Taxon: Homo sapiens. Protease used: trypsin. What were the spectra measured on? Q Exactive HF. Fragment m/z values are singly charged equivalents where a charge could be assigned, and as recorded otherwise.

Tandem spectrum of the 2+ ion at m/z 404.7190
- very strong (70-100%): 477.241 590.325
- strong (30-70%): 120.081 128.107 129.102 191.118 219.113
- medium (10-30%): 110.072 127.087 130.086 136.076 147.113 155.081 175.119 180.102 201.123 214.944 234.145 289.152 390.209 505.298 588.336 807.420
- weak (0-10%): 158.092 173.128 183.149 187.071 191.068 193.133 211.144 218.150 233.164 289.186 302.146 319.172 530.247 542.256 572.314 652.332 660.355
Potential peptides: {"AFISASGR": "90%", "FALSSQR": "10%"}
Different peptides fit this precursor.
Calculated mass: 807.4239 Da
Precursor error: -0.6 ppm
Matched intensity: 56%
Backbone bonds with an ion: 5 of 7
Source protein: Bifunctional glutamate/proline--tRNA ligase (EPRS1, P07814)
Protein's organism: Homo sapiens
Observed mass: 807.423 Da
Fragment annotation (first sequence): y5 at 477.241, y6 at 590.325, imm F at 120.081, a2 at 191.118, b2 at 219.113, y4 at 390.209, y1 at 175.119, IS internal at 201.123, IS-CO internal at 173.128, y3 at 319.172, y1-NH3 at 158.092, y6-H2O at 572.314, y3-NH3 at 302.146